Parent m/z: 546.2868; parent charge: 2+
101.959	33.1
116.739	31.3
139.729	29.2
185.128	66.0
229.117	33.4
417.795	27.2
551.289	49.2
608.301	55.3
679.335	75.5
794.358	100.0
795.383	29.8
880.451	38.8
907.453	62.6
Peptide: LALDAGTTSSR
Probability: 99%
Mods: none | Elemental formula: C44H78N14O18 | Calculated mass: 1090.5619 Da | Precursor error: -2.6 ppm | Bond coverage: 5 of 10 | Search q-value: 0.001 | Precursor neutral mass: 1090.559 Da | Specificity: one end was not made by the enzyme
Explained peaks:
- y8, 794.358
- y7, 679.335
- b2, 185.128
- y9, 907.453
- y6, 608.301
- y5, 551.289
- int(LD), 229.117

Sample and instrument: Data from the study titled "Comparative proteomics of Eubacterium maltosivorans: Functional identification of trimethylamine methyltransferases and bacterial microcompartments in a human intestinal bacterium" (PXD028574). The sample derives from Eubacterium maltosivorans. Conditions of this sample: material: cells; medium: basal medium with 2.5 g/L peptone and 2.5 g/L yeast extract; treatment: carnitine; dose: 20 mM; time: late exponential phase. Cleaved with trypsin. Instrument: Orbitrap Exploris 480 (fragmentation by HCD).